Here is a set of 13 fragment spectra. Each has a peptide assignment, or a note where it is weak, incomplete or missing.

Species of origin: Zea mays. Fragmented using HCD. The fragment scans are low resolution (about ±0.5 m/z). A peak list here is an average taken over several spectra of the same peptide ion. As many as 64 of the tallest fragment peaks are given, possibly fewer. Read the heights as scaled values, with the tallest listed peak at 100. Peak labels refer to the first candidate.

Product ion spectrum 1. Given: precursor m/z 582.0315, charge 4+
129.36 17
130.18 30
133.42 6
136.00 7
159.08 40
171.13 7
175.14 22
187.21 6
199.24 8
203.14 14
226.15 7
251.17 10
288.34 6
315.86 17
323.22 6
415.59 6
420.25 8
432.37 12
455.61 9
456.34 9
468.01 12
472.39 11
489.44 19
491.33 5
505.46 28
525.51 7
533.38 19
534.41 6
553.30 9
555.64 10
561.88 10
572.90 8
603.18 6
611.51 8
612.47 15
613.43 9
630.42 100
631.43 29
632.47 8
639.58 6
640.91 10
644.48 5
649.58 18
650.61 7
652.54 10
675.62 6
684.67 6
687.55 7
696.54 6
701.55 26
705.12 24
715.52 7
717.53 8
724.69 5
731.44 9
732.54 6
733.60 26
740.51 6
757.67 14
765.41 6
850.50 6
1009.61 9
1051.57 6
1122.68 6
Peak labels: 175.14 = y1, 432.37 = y4, 533.38 = y5, 630.42 = y6, 315.86 = y6²⁺, 731.44 = y7, 420.25 = b7²⁺, 1009.61 = b9, 505.46 = b9²⁺, 1122.68 = b10, 561.88 = b10²⁺, 640.91 = b12²⁺, 705.12 = b13²⁺, 612.47 = b11²⁺ or y6-H2O, 159.08 = imm W, 534.41 = y5 isotope, 631.43 = y6 isotope
What it could be:
  DNKPSC(+57.02)HAVITGQWTPTAADR | 0.99
Formula: C98H153N31O33S; Residues whose order the peaks leave open: D1-H7, A8-V9, T11-G12, A18-D20

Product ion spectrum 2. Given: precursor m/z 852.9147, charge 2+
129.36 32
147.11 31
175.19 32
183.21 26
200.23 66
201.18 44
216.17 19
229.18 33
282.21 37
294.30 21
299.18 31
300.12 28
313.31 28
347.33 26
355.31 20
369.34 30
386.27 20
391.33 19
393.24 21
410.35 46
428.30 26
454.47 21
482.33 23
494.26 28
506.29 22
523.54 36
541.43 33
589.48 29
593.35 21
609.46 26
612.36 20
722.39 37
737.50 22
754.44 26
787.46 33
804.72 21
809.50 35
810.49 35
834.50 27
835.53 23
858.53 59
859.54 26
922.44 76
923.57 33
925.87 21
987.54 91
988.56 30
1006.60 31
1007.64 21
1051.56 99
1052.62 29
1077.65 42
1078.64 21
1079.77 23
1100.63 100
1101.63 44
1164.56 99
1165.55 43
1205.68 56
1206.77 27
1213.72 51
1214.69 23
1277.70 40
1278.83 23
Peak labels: 175.19 = y1, 347.33 = y3, 494.26 = y4, 609.46 = y5, 737.50 = y6, 922.44 = y8, 1051.56 = y9, 1164.56 = y10, 1277.70 = y11, 229.18 = b2, 428.30 = b4, 541.43 = b5, 282.21 = b3-H2O, 410.35 = b4-H2O, 923.57 = y8 isotope, 1052.62 = y9 isotope, 1165.55 = y10 isotope, 1278.83 = y11 isotope
What it could be:
  EVAQLLEANQDM(+15.99)TAR | 0.99
Formula: C69H117N21O27S; Residues whose order the peaks leave open: E1-V2, A3-Q4, A8-N9, T13-A14

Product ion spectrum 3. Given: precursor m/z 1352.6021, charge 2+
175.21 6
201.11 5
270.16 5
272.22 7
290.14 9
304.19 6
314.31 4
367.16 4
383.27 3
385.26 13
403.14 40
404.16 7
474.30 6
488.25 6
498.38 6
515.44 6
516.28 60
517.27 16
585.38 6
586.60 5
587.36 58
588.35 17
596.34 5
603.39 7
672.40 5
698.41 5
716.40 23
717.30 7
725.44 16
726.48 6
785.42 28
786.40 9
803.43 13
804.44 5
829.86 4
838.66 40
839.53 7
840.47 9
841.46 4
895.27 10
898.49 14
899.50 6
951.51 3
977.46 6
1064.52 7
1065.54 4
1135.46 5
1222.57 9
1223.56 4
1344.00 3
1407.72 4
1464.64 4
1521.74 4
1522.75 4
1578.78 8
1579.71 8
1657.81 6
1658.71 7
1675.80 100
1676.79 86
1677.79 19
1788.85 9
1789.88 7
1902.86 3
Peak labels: 175.21 = y1, 304.19 = y2, 596.34 = y4, 725.44 = y5, 840.47 = y6, 977.46 = y7, 1064.52 = y8, 1135.46 = y9, 1222.57 = y10, 1407.72 = y13, 1464.64 = y14, 1521.74 = y15, 1578.78 = y16, 1675.80 = y17, 838.66 = y17²⁺, 1788.85 = y18, 895.27 = y18²⁺, 951.51 = y19²⁺, 201.11 = b2, 403.14 = b4, 516.28 = b5, 587.36 = b6, 716.40 = b7, 803.43 = b8, 1657.81 = y17-H2O, 1658.71 = y17-NH3, 270.16 = b3-H2O, 385.26 = b4-H2O, 498.38 = b5-H2O, 698.41 = b7-H2O, 785.42 = b8-H2O, 898.49 = b9-H2O, 488.25 = a5, 404.16 = b4 isotope, 517.27 = b5 isotope, 588.35 = b6 isotope, 717.30 = b7 isotope, 726.48 = y5 isotope, 786.40 = b8-H2O isotope, 804.44 = b8 isotope, 841.46 = y6 isotope, 1065.54 = y8 isotope, 1223.56 = y10 isotope, 1522.75 = y15 isotope, 1579.71 = y16 isotope, 1676.79 = y17 isotope, 1789.88 = y18 isotope
What it could be:
  (+42.01)-ASSDLAESLLPGGGGGASASHDEYEER | 0.99
Formula: C111H170N32O47; Residues whose order the peaks leave open: A1-S2, S3-D4, G15-A17, Y24-E25

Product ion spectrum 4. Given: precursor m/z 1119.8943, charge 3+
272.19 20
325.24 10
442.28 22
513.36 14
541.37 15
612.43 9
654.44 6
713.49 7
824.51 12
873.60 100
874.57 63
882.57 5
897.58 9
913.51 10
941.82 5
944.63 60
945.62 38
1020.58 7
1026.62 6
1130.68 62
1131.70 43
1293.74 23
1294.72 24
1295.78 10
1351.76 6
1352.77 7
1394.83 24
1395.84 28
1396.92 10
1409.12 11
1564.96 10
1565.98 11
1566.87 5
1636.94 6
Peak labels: 873.60 = y7, 944.63 = y8, 1130.68 = y9, 1293.74 = y10, 1394.83 = y11, 1564.96 = y13, 1409.12 = y26²⁺, 442.28 = b5, 541.37 = b6, 612.43 = b7, 713.49 = b8, 913.51 = b10, 1026.62 = b11, 1351.76 = b14, 897.58 = b19²⁺, 824.51 = b9-H2O, 513.36 = a6, 874.57 = y7 isotope, 945.62 = y8 isotope, 1131.70 = y9 isotope, 1294.72 = y10 isotope, 1352.77 = b14 isotope, 1565.98 = y13 isotope
What it could be:
  AVAEAVATEALGMHN(+0.98)AGQAGLTYWAPNINIFR | 0.30
  AVAEAVATEALGMHNAGQAGLTYWAPNIN(+0.98)IFR | 0.25
  AVAEAVATEALGMHNAGQAGLTYWAPN(+0.98)INIFR | 0.20
  AVAEAVATEALGMHNAGQ(+0.98)AGLTYWAPNINIFR | 0.15

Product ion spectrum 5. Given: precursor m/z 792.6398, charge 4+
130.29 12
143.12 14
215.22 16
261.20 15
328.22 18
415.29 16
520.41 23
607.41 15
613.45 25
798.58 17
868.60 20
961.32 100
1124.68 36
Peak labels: 520.41 = y4, 1124.68 = y9, 961.32 = y17²⁺, 415.29 = b3, 130.29 = y1-NH3, 868.60 = b8-H2O, 607.41 = a5
What it could be:
  DWLGYPGPTPYPTEIGNGQWASFLHVHK | 0.60

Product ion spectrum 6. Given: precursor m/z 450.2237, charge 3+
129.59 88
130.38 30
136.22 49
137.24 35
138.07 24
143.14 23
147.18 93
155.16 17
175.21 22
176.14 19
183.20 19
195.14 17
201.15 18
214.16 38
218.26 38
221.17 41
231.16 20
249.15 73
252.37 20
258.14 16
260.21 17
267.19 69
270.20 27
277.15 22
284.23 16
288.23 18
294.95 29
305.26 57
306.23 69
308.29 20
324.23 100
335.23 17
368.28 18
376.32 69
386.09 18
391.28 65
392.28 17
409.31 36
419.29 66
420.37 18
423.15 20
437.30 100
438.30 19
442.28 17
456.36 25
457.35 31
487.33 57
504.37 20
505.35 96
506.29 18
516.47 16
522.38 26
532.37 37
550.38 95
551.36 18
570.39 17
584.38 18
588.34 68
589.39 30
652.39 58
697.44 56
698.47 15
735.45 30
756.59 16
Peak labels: 147.18 = y1, 218.26 = y2, 305.26 = y3, 376.32 = y4, 505.35 = y5, 652.39 = y6, 267.19 = b2, 324.23 = b3, 437.30 = b4, 550.38 = b5, 697.44 = b6, 487.33 = b8²⁺, 288.23 = y3-NH3, 249.15 = b2-H2O, 306.23 = b3-H2O, 419.29 = b4-H2O, 532.37 = b5-H2O, 522.38 = a5, 420.37 = b4-H2O isotope, 438.30 = b4 isotope, 506.29 = y5 isotope, 551.36 = b5 isotope, 698.47 = b6 isotope
What it could be:
  EHGLIFM(+15.99)EASAK | 0.99
Formula: C59H93N15O19S; Residues whose order the peaks leave open: E1-H2

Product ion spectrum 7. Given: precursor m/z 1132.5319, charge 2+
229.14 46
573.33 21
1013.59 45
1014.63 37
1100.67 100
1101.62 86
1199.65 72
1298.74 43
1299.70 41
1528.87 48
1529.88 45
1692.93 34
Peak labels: 1013.59 = y9, 1100.67 = y10, 1199.65 = y11, 1298.74 = y12, 1528.87 = y14, 229.14 = b2, 573.33 = b5, 1014.63 = y9 isotope, 1101.62 = y10 isotope, 1299.70 = y12 isotope, 1529.88 = y14 isotope
What it could be:
  DIQSEYTEVVSHVDEGSIEK | 0.90
Formula: C96H150N24O39; Residues whose order the peaks leave open: D1-I2, Q3-E5, T7-E8, H12-K20

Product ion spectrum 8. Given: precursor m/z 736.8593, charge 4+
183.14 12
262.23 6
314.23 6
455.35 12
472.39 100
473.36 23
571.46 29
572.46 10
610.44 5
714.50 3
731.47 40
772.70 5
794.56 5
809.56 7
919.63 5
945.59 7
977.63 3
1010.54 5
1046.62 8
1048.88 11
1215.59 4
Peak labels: 262.23 = y2, 472.39 = y4, 571.46 = y5, 731.47 = y6, 945.59 = y8, 1046.62 = y9, 314.23 = b3, 977.63 = b9, 455.35 = y4-NH3, 714.50 = y6-NH3, 183.14 = b2-H2O, 610.44 = b6-H2O, 1048.88 = b19-H2O²⁺, 473.36 = y4 isotope, 572.46 = y5 isotope
What it could be:
  EALWAGFAMKPDHEAMITDVC(+57.02)VPLSR | 0.90
Formula: C130H202N34O38S3; Residues whose order the peaks leave open: E1-L3, W4-M9, K10-I17, D19-V20, P23-L24, S25-R26

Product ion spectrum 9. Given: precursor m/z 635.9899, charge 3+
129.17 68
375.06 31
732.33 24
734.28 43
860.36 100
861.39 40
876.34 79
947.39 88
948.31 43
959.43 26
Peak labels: 860.36 = y7, 959.43 = y8, 734.28 = b7, 876.34 = b9, 947.39 = b10, 861.39 = y7 isotope, 948.31 = b10 isotope
What it could be:
  (+42.01)-ATGPEHVAAAVEETPEKK | 0.60

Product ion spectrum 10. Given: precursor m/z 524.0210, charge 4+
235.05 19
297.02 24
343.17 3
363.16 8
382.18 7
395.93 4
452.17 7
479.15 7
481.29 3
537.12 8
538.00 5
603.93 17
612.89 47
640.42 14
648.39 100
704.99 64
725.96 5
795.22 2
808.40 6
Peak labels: 808.40 = y7, 612.89 = y11²⁺, 648.39 = y12²⁺, 704.99 = y13²⁺, 343.17 = b7²⁺, 363.16 = y3-H2O, 297.02 = b3-H2O, 603.93 = y11-H2O²⁺ or b18³⁺
What it could be:
  EGQSIGIIADGEDKNGKPHK | 0.90
Formula: C88H145N27O32; Residues whose order the peaks leave open: E1-I7, D10-D13, K14-K20

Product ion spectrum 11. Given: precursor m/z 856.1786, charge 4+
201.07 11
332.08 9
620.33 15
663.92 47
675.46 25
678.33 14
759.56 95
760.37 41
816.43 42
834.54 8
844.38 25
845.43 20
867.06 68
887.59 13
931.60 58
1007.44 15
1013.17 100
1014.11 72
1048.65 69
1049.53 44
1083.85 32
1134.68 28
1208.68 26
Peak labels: 675.46 = y12²⁺, 759.56 = y14²⁺, 816.43 = y15²⁺, 867.06 = y16²⁺, 931.60 = y17²⁺, 1013.17 = y18²⁺, 1048.65 = y19²⁺, 1083.85 = y20²⁺, 1134.68 = y21²⁺, 844.38 = b8, 1007.44 = b9, 663.92 = b12²⁺
What it could be:
  AVDRPHPAYFTAAYETNPAYAETSIRPVSAR | 0.90
Formula: C153H229N43O47; Residues whose order the peaks leave open: A1-A8, P18-A19, Y20-R31

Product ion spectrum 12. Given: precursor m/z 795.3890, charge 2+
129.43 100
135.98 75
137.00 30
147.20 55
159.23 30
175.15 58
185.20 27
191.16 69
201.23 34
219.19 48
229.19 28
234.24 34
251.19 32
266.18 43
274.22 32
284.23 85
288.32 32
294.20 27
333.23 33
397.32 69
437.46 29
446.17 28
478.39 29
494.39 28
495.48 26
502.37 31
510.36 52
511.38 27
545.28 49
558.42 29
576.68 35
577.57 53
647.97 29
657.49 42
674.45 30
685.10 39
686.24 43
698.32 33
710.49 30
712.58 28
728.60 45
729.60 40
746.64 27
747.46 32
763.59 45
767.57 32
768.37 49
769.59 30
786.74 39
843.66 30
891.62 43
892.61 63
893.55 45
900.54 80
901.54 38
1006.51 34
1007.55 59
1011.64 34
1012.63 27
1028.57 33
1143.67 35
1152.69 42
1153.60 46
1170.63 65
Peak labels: 147.20 = y1, 284.23 = y2, 397.32 = y3, 510.36 = y4, 657.49 = y5, 728.60 = y6, 843.66 = y7, 900.54 = y8, 1028.57 = y9, 1143.67 = y10, 219.19 = b2, 333.23 = b3, 747.46 = b7, 266.18 = y2-H2O, 710.49 = y6-H2O, 545.28 = b5-NH3, 191.16 = a2, 786.74 = parent-H2O²⁺, 901.54 = y8 isotope
What it could be:
  AFNNDQGDAFLLHK | 0.99
Formula: C71H104N20O22; Residues whose order the peaks leave open: A1-F2

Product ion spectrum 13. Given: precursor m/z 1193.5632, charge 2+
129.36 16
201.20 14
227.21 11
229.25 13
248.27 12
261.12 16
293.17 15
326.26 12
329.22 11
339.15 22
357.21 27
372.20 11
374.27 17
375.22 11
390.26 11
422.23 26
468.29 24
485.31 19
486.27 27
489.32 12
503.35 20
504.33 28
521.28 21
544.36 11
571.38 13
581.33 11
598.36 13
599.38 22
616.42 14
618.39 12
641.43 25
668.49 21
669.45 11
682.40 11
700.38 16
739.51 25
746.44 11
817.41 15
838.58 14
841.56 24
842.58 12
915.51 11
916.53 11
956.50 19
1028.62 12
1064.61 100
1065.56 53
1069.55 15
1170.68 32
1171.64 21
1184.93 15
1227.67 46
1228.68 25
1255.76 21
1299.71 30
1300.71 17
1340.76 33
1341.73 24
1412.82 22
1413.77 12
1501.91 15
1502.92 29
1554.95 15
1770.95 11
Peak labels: 504.33 = y5, 641.43 = y6, 841.56 = y8, 1170.68 = y11, 1412.82 = y13, 229.25 = b2, 489.32 = b4, 618.39 = b5, 746.44 = b6, 486.27 = y5-H2O, 201.20 = a2, 956.50 = y9 or b8-H2O, 1069.55 = b9-H2O or y10, 1299.71 = y12 or b11-H2O, 1184.93 = parent-H2O²⁺, 842.58 = y8 isotope, 1171.64 = y11 isotope
What it could be:
  DIMEEQDLLETLDSLHGANSR | 0.99
Formula: C98H160N28O39S; Residues whose order the peaks leave open: D1-I2, M3-E4, D7-L8, L9-E10, T11-D13, S14-L15, G17-R21